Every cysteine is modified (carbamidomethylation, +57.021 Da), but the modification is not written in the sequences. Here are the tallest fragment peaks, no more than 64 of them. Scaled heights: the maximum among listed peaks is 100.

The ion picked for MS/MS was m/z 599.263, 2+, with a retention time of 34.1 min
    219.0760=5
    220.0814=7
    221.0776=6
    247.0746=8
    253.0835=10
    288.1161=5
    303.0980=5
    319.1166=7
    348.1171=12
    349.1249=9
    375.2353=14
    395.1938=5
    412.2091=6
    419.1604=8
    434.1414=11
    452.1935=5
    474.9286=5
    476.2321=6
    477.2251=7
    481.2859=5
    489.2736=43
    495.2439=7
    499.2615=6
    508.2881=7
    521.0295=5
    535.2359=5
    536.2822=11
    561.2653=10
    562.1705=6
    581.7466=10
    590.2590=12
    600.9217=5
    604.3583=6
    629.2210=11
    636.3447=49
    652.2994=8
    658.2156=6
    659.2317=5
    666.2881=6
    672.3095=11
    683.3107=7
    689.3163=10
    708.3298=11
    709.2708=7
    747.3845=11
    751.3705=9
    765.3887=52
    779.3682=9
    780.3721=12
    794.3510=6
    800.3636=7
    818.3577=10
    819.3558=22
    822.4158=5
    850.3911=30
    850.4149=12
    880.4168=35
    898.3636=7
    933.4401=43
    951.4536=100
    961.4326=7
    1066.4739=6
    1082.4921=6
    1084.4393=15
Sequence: DMADEFNISR
Match confidence: 0.99
Mods: none
Calculated mass: 1196.5132 Da
Share of listed intensity explained: 46%
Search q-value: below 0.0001
Protein match: GntR-family transcriptional regulator (CCNA_00454, A0A0H3C5X5)
Protein positions: 70-79
Neutral mass: 1196.511 Da
Residues whose order the peaks leave open: I8-R10
Assignments:
    219.0760=5 = ?
    220.0814=7 = ?
    221.0776=6 = ?
    247.0746=8 = b2
    253.0835=10 = ?
    288.1161=5 = ?
    303.0980=5 = ?
    319.1166=7 = ?
    348.1171=12 = ?
    349.1249=9 = ?
    375.2353=14 = y3
    395.1938=5 = ?
    412.2091=6 = ?
    419.1604=8 = ?
    434.1414=11 = ?
    452.1935=5 = ?
    474.9286=5 = ?
    476.2321=6 = y8^2+
    477.2251=7 = ?
    481.2859=5 = ?
    489.2736=43 = y4
    495.2439=7 = ?
    499.2615=6 = ?
    508.2881=7 = ?
    521.0295=5 = ?
    535.2359=5 = ?
    536.2822=11 = ?
    561.2653=10 = ?
    562.1705=6 = ?
    581.7466=10 = ?
    590.2590=12 = p-H2O^2+
    600.9217=5 = ?
    604.3583=6 = ?
    629.2210=11 = ?
    636.3447=49 = y5
    652.2994=8 = ?
    658.2156=6 = ?
    659.2317=5 = ?
    666.2881=6 = ?
    672.3095=11 = ?
    683.3107=7 = ?
    689.3163=10 = ?
    708.3298=11 = ?
    709.2708=7 = ?
    747.3845=11 = y6-H2O
    751.3705=9 = ?
    765.3887=52 = y6
    779.3682=9 = ?
    780.3721=12 = ?
    794.3510=6 = ?
    800.3636=7 = ?
    818.3577=10 = ?
    819.3558=22 = ?
    822.4158=5 = ?
    850.3911=30 = ?
    850.4149=12 = ?
    880.4168=35 = y7
    898.3636=7 = ?
    933.4401=43 = y8-H2O
    951.4536=100 = y8
    961.4326=7 = ?
    1066.4739=6 = ?
    1082.4921=6 = y9
    1084.4393=15 = ?

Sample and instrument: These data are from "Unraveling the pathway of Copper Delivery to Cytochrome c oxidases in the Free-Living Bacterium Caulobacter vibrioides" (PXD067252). Sampled organism(s): Caulobacter vibrioides NA1000. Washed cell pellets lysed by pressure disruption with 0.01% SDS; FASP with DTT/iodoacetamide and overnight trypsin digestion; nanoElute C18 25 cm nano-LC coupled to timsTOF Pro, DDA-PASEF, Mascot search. Sample conditions: strain: NA1000; material: whole cells. The sample was digested using trypsin. Acquisition instrument: timsTOF Pro.